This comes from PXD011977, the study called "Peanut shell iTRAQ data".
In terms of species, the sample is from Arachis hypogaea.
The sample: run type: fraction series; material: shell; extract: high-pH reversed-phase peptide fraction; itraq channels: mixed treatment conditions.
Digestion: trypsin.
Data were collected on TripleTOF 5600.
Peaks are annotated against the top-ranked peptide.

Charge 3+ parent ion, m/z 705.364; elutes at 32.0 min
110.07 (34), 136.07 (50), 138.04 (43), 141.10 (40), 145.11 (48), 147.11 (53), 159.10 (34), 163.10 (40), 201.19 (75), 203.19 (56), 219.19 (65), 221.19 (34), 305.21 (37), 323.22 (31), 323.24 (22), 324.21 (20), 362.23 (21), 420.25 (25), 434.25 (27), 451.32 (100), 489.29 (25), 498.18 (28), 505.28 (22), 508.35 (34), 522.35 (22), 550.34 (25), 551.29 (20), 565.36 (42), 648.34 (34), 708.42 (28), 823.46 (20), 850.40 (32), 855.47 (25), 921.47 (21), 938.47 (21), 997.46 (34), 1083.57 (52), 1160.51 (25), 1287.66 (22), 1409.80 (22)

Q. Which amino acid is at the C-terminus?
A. Lysine, symbol K.

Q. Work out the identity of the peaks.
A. y1 451.32 | y2 508.35 | y3 565.36 | b3 648.34 | y5-H2O 823.46 | b5 850.40 | b6 997.46 | b7 1160.51

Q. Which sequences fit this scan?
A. [iTRAQ8plex]-NNDSN[Deamidated]FYIEFGGK[iTRAQ8plex]
Estimated probability: 90%
Also possible: none close

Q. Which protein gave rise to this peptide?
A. Uncharacterized protein (Ahy_B03g062802, A0A444ZVR5), residues 546 to 558.